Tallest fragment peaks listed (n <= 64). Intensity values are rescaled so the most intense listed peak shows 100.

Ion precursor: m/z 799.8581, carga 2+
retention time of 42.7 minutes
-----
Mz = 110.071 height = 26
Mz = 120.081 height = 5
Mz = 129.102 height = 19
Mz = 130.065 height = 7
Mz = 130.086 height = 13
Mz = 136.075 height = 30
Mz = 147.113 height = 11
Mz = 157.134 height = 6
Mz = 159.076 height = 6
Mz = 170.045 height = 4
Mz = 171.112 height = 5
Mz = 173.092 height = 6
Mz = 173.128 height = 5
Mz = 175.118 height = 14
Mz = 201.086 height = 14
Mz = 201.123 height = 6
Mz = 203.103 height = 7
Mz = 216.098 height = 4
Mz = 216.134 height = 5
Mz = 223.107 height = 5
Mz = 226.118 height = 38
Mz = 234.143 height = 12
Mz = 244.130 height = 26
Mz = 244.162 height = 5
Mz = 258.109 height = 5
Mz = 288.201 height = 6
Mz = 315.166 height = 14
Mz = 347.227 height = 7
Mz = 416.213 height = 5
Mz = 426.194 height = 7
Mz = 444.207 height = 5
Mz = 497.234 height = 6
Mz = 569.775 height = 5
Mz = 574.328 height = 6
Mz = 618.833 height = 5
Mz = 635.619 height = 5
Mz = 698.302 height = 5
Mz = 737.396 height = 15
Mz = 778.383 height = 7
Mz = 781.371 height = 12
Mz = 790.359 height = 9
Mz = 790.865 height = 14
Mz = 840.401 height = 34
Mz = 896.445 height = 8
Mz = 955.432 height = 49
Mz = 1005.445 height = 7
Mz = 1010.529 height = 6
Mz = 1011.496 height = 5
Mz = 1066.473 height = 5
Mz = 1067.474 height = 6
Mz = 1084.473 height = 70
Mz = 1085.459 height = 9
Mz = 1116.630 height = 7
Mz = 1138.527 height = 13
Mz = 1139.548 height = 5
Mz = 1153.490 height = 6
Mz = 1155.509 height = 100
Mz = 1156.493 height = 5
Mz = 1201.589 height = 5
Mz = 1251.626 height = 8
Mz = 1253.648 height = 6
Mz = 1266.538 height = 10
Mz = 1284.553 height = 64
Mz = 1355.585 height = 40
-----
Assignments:
175.118	y(1)
288.201	y(2)
574.328	y(5)
737.396	y(6)
840.401	y(7)
955.432	y(8)
1084.473	y(9)
1155.509	y(10)
1284.553	y(11)
1355.585	y(12)
244.130	b(3)
315.166	b(4)
444.207	b(5)
1066.473	y(9)-H2O
1266.538	y(11)-H2O
226.118	b(3)-H2O
426.194	b(5)-H2O
497.234	b(6)-H2O
216.134	a(3)
416.213	a(5)
790.865	precursor-H2O²⁺
171.112	int VA
173.092	int TA
201.086	int AE
216.098	int NT
136.075	imm(Y)
1067.474	y(9)-H2O 13C
Plausible peptides:
* GSVAEAEDCYNTALR (99%)
Modified residues: none
Elemental formula: C65H103N19O26S
Monoisotopic mass: 1597.7042 Da
Mass error: -1.6 ppm
Matched intensity: 68%
Backbone bonds with an ion: 10 of 14
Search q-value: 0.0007
Measured neutral mass: 1597.702 Da
Stretches of unproven order: G1-V3, N11-A13

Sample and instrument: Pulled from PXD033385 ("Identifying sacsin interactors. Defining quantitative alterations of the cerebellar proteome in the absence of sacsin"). The study's record names Homo sapiens and Mus musculus. The sample: strain: C57BL/6; material: cerebellum; genotype: Sacs knockout; extract: whole tissue lysate (8 M urea); method: Orbitrap Exploris 480. Digestion protease: trypsin. Precursors were fragmented using HCD.